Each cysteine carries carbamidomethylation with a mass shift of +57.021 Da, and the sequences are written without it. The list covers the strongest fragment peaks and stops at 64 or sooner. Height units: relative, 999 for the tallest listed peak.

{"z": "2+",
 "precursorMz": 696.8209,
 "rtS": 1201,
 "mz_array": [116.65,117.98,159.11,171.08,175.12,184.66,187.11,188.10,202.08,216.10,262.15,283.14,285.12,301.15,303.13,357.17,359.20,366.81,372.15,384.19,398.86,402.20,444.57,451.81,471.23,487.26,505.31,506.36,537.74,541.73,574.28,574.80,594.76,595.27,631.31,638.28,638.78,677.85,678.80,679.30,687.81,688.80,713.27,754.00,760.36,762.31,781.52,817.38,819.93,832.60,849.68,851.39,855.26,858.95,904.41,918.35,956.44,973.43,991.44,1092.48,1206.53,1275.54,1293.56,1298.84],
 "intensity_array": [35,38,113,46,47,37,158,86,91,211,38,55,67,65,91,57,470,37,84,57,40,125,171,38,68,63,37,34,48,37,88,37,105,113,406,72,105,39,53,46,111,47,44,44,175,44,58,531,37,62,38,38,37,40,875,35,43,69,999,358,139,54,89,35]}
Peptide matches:
- VSNTSSGEGSQPSR, high, 99%
Mods: none
Molecular formula: C53H89N19O25
Monoisotopic mass: 1391.6277 Da
Explained intensity: 81%
Cleavages seen: 13 of 13
Source protein: Ubiquilin-1 (UBQLN1, Q9UMX0)
Residues: 300-313
Organism: Homo sapiens
Residues whose order the peaks leave open: none
Marked peaks:
* 159.11 = a2
* 175.12 = y1
* 187.11 = b2
* 188.10 = int NT-CO
* 202.08 = int SN
* 216.10 = int NT
* 262.15 = y2
* 283.14 = b3-H2O
* 285.12 = int SNT-H2O
* 301.15 = b3
* 303.13 = int SNT
* 359.20 = y3
* 384.19 = b4-H2O
* 402.20 = b4
* 471.23 = b5-H2O
* 487.26 = y4
* 537.74 = y11-H2O++
* 574.28 = y5
* 594.76 = y12-H2O++
* 595.27 = y12-NH3++
* 631.31 = y6
* 638.28 = y13-H2O++
* 638.78 = y13-NH3++
* 687.81 = prec-H2O++
* 760.36 = y7
* 817.38 = y8
* 904.41 = y9
* 973.43 = y10-H2O
* 991.44 = y10
* 1092.48 = y11
* 1206.53 = y12
* 1275.54 = y13-H2O
* 1293.56 = y13

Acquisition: Species sampled: Homo sapiens. Fragmented by HCD.